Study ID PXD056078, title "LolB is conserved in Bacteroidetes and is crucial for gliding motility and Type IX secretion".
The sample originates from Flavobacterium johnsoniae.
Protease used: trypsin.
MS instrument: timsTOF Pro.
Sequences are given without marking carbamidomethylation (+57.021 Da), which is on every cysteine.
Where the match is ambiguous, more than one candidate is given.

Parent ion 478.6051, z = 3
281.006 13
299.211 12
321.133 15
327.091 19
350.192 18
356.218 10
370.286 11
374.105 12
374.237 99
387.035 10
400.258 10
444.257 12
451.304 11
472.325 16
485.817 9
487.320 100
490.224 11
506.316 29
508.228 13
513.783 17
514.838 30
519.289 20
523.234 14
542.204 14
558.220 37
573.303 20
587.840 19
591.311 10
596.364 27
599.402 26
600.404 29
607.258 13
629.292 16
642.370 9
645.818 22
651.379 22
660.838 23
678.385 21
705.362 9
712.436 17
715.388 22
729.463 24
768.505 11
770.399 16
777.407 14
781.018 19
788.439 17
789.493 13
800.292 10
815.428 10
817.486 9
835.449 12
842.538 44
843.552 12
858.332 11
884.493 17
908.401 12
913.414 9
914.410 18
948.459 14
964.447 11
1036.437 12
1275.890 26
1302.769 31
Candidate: NEYGKLEILGIGK
Confidence in the match: very high, 99%
Other possibilities: none
Molecular formula: C65H108N16O20
Calculated mass: 1432.7926 Da
Explained intensity: 29%
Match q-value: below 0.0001
Source protein: Cell division protein FtsA (ftsA, A0A1M5FU04)
Location: 25-37
Organism: Flavobacterium johnsoniae
Fragment matches:
281.006 13 ?
299.211 12 ?
321.133 15 ?
327.091 19 ?
350.192 18 ?
356.218 10 y7-H2O(2+)
370.286 11 ?
374.105 12 ?
374.237 99 y4
387.035 10 ?
400.258 10 ?
444.257 12 ?
451.304 11 ?
472.325 16 ?
485.817 9 y9(2+)
487.320 100 y5
490.224 11 ?
506.316 29 ?
508.228 13 ?
513.783 17 ?
514.838 30 ?
519.289 20 ?
523.234 14 ?
542.204 14 ?
558.220 37 ?
573.303 20 ?
587.840 19 ?
591.311 10 ?
596.364 27 ?
599.402 26 ?
600.404 29 y6
607.258 13 ?
629.292 16 ?
642.370 9 ?
645.818 22 ?
651.379 22 y12-H2O(2+)
660.838 23 ?
678.385 21 ?
705.362 9 b6
712.436 17 y7-NH3
715.388 22 ?
729.463 24 y7
768.505 11 ?
770.399 16 ?
777.407 14 ?
781.018 19 ?
788.439 17 ?
789.493 13 ?
800.292 10 ?
815.428 10 ?
817.486 9 ?
835.449 12 ?
842.538 44 y8
843.552 12 ?
858.332 11 ?
884.493 17 ?
908.401 12 ?
913.414 9 ?
914.410 18 ?
948.459 14 ?
964.447 11 ?
1036.437 12 ?
1275.890 26 ?
1302.769 31 ?